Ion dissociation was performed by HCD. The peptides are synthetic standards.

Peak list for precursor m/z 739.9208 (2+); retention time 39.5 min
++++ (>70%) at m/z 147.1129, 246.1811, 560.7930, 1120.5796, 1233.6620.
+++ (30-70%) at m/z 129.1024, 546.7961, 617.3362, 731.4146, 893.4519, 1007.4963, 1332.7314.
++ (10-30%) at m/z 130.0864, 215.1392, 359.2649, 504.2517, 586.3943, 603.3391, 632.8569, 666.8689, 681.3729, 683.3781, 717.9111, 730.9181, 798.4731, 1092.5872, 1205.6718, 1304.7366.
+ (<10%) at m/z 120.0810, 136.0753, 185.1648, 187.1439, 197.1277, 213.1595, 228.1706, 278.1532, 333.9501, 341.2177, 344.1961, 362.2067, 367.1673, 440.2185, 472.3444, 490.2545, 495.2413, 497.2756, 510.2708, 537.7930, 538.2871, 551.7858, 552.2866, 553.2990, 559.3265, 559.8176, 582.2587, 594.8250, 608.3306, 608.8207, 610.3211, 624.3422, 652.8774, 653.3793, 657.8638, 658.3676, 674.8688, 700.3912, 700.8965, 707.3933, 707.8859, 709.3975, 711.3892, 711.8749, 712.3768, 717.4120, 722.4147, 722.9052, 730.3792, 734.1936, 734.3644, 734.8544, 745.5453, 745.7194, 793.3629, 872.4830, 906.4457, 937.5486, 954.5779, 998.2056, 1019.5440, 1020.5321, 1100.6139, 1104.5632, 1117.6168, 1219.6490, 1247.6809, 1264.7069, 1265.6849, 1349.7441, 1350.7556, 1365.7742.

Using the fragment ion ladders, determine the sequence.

The neutral mass is 1477.827 Da for the 2+ precursor at m/z 739.9208.

Start at 19.018 (water plus a proton) and follow the y series from the C-terminus:
y1 147.1129: +128.0951 = K
y2 246.1811: +99.0682 = V
y3 359.2649: +113.0838 = L/I
y5 586.3943: +227.1294 = a gap (could be A + R, or L/I + N, or Q + V, in either order)
y7 798.4731: +212.0788 = a gap (could be D + P, in either order)
y8 954.5779: +156.1048 = R
y10 1264.7069: +310.1290 = a gap (could be F + Y, in either order)
From: last y ion; to: whole peptide (MH+); difference: 214.13 = a gap (could be L/I + T, in either order)

b ladder, read from the N-terminal end, beginning with a proton (1.007):
b2 215.1392: +214.1319 = a gap (could be L/I + T, in either order)
b3 362.2067: +147.0675 = F
b5 681.3729: +319.1662 = a gap (could be R + Y, in either order)
b7 893.4519: +212.0790 = a gap (could be D + P, in either order)
b8 1007.4963: +114.0444 = N
b9 1120.5796: +113.0833 = L/I
b10 1233.6620: +113.0824 = L/I
b11 1332.7314: +99.0694 = V
Interval from the last b ion to the full peptide (MH+ less H2O): 128.09 = K

Across the two ladders, b 362.2067 to the complement of y 954.5779: 163.06 = Y

The steps fix [gap 214.1319]FYR[gap 212.0790]NLLVK, where a mass stands for residues that they leave open. L is written for L/I.

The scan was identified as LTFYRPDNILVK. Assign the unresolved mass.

The gap of 214.1319 is LT, calculated 214.132.
The gap of 212.0790 is PD, calculated 212.080.
Whole peptide: calculated 1477.829 Da, measured 1477.827.

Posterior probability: 0.99
Peak identities: {"147.11": "y1", "246.18": "y2", "359.26": "y3", "586.39": "y5", "798.47": "y7", "954.58": "y8", "559.33": "y9(2+)", "1264.71": "y10", "632.86": "y10(2+)", "683.38": "y11(2+)", "215.14": "b2", "362.21": "b3", "681.37": "b5", "893.45": "b7", "1007.50": "b8", "504.25": "b8(2+)", "1120.58": "b9", "560.79": "b9(2+)", "1233.66": "b10", "617.34": "b10(2+)", "1332.73": "b11", "666.87": "b11(2+)", "129.10": "y1-18", "130.09": "y1-17", "228.17": "y2-18", "937.55": "y8-17", "1100.61": "y9-17", "1247.68": "y10-17", "624.34": "y10-17(2+)", "674.87": "y11-17(2+)", "197.13": "b2-18", "344.20": "b3-18", "495.24": "b8-18(2+)", "551.79": "b9-18(2+)", "608.33": "b10-18(2+)", "608.82": "b10-17(2+)", "657.86": "b11-18(2+)", "187.14": "a2", "653.38": "a5", "1092.59": "a9", "1205.67": "a10", "1304.74": "a11", "730.92": "prec-18(2+)", "731.41": "prec-17(2+)", "185.16": "internal LV-28", "213.16": "internal LV", "341.22": "internal NIL", "553.30": "internal PDNIL", "120.08": "imm. F", "136.08": "imm. Y", "552.29": "b9-18(2+) M+1", "658.37": "b11-18(2+) M+1"}